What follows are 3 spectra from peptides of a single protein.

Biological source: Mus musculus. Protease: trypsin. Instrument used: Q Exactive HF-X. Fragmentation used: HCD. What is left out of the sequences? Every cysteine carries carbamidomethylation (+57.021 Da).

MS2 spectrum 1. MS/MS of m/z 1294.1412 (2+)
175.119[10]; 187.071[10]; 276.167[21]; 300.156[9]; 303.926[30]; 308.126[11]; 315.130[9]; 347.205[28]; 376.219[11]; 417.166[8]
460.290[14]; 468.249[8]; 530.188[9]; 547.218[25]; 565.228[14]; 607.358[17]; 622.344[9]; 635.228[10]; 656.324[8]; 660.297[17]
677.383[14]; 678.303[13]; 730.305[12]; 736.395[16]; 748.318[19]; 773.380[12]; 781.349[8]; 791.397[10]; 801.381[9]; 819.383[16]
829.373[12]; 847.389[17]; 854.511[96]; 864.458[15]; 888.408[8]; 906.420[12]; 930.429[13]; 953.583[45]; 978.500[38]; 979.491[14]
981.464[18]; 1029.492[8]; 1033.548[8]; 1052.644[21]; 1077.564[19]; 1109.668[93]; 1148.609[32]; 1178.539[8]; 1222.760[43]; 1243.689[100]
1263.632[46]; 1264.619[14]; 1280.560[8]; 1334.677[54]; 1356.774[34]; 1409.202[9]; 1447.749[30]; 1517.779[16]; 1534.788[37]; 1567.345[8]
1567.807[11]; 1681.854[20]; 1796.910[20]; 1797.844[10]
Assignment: SYGAGELLDFSLADAVNQEFLATR (prob. 0.99)
What each peak is:
y1+: 175.119
GE internal: 187.071
y2+: 276.167
GEL internal: 300.156
b3+: 308.126
GAGE internal: 315.130
y3+: 347.205
y4+: 460.290
b6-H2O+: 547.218
b6+: 565.228
y5+: 607.358
b7-H2O+: 660.297
b7+: 678.303
y6+: 736.395
b8-H2O+: 773.380
b8+: 791.397
y7+: 864.458
b9-H2O+: 888.408
b9+: 906.420
y8+: 978.500
y9+: 1077.564
y10+: 1148.609
y11+: 1263.632
y12+: 1334.677
y13+: 1447.749
y14-NH3+: 1517.779
y14+: 1534.788
y15+: 1681.854

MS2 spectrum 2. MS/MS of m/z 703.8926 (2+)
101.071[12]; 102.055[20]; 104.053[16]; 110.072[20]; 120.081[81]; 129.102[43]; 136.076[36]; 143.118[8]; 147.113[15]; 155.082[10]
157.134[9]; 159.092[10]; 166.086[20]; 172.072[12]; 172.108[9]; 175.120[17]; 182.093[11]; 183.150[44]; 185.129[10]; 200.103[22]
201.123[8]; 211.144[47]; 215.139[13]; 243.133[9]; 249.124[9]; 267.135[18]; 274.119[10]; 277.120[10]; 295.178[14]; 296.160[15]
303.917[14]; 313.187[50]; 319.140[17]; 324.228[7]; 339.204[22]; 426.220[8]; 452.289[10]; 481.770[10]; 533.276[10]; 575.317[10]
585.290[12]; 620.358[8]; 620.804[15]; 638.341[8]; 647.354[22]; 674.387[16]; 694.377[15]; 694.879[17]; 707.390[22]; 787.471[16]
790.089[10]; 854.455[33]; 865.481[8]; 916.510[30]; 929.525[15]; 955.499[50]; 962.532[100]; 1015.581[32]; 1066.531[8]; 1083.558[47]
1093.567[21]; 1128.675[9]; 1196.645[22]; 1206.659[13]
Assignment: LPIQTFSALNFR (prob. 0.99)
What each peak is:
immonium Q: 101.071
immonium F: 120.081
y1+: 175.120
a2+: 183.150
b2+: 211.144
b3+: 324.228
PIQ internal: 339.204
b4+: 452.289
y9-H2O++: 533.276
y5+: 620.358
y11-H2O++: 638.341
y11++: 647.354
prec-H2O++: 694.879
y6+: 707.390
y7+: 854.455
y8+: 955.499
y9-NH3+: 1066.531
y9+: 1083.558
y10+: 1196.645

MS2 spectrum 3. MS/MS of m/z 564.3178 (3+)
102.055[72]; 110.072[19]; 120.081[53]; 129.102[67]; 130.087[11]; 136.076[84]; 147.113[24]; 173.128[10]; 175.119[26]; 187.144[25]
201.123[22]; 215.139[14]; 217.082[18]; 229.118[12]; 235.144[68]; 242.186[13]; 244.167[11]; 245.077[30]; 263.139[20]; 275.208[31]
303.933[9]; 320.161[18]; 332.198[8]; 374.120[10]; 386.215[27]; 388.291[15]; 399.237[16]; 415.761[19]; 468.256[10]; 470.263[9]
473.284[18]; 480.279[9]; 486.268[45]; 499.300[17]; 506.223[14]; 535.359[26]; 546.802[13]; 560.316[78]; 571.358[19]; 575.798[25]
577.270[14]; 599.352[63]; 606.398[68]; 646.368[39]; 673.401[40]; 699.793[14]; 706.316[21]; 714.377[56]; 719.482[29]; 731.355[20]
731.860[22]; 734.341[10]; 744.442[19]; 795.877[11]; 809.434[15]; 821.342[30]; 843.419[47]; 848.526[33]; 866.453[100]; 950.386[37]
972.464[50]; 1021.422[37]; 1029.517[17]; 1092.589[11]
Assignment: RIESLN(deam)EEIAFLKK (prob. 0.99)
What each peak is:
immonium E: 102.055
immonium F: 120.081
y1-H2O+: 129.102
y1-NH3+: 130.087
y1+: 147.113
y2+: 275.208
IAF internal: 332.198
N(deam)EE internal: 374.120
y3+: 388.291
b3+: 399.237
y7-H2O++: 415.761
b4-H2O+: 468.256
y8-H2O++: 480.279
b4+: 486.268
y4+: 535.359
y9++: 546.802
a5+: 571.358
b5+: 599.352
y5+: 606.398
b6+: 714.377
y6+: 719.482
b7+: 843.419
y7+: 848.526
b8+: 972.464
y9+: 1092.589

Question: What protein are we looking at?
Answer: Desmin (Des, P31001).

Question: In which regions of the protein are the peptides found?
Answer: SYGAGELLDFSLADAVNQEFLATR (81-104), RIESLNEEIAFLKK (227-240), LPIQTFSALNFR (417-428).

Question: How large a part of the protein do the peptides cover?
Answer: The coverage comes to 50 of 469 residues, or 11%.